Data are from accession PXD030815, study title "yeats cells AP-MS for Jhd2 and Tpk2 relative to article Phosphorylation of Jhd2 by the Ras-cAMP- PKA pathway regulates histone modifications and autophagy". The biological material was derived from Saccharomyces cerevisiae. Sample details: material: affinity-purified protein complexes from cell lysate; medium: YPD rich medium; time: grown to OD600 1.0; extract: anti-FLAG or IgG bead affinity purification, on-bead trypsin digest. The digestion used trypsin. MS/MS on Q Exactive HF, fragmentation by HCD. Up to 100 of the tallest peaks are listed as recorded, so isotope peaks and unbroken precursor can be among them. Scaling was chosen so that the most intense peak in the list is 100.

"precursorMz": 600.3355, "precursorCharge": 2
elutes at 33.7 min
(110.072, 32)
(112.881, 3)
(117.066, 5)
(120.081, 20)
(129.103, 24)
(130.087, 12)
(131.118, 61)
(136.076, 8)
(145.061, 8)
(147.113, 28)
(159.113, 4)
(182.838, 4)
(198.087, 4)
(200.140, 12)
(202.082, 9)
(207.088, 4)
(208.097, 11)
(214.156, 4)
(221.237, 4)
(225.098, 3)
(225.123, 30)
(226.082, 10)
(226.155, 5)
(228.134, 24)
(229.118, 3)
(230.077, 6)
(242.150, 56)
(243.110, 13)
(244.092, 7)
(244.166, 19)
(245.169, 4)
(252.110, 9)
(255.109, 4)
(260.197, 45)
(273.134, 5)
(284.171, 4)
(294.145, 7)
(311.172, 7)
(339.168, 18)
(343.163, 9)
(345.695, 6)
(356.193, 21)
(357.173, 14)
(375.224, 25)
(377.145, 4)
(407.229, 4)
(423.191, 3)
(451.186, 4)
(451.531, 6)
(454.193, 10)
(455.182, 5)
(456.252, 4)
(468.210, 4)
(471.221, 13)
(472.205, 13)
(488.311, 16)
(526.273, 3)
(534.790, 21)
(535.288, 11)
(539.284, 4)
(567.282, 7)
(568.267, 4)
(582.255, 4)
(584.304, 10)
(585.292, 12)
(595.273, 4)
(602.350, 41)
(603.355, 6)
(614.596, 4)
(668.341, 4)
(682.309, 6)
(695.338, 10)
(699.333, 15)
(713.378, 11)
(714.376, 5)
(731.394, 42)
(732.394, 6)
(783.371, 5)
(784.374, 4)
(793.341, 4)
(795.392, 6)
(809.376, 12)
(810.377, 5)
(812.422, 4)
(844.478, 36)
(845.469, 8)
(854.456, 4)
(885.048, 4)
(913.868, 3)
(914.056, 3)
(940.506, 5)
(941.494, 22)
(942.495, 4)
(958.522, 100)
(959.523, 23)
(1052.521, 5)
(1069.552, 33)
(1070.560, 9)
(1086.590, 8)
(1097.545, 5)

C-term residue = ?
Lysine (K).

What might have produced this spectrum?
IQNLENLDLK
Confidence: near certain, 99%

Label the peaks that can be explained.
958.522: y(8)+, 242.150: b(2)+, 260.197: y(2)+, 731.394: y(6)+, 602.350: y(5)+, 844.478: y(7)+, 1069.552: y(9)-NH3+, 225.123: b(2)-NH3+, 147.113: y(1)+, 375.224: y(3)+, 228.134: internal NL, 129.103: y(1)-H2O+, 959.523: y(8)+ iso1, 941.494: y(8)-NH3+, 356.193: b(3)+, 534.790: y(9)-H2O++, 339.168: b(3)-NH3+, 488.311: y(4)+, 471.221: internal NLEN, 243.110: internal QN, 472.205: internal ENLD, 130.087: y(1)-NH3+, 200.140: internal NL-CO, 535.288: y(9)-H2O++ iso1, 713.378: y(6)-H2O+, 226.082: internal EN-H2O, 695.338: b(6)-NH3+, 343.163: internal NLD, 1070.560: y(9)-NH3+ iso1, 1086.590: y(9)+, 244.092: internal EN, 603.355: y(5)+ iso1, 732.394: y(6)+ iso1, 940.506: y(8)-H2O+, 714.376: y(6)-H2O+ iso1, 214.156: a(2)+, 942.495: y(8)-NH3+ iso1, 229.118: internal LD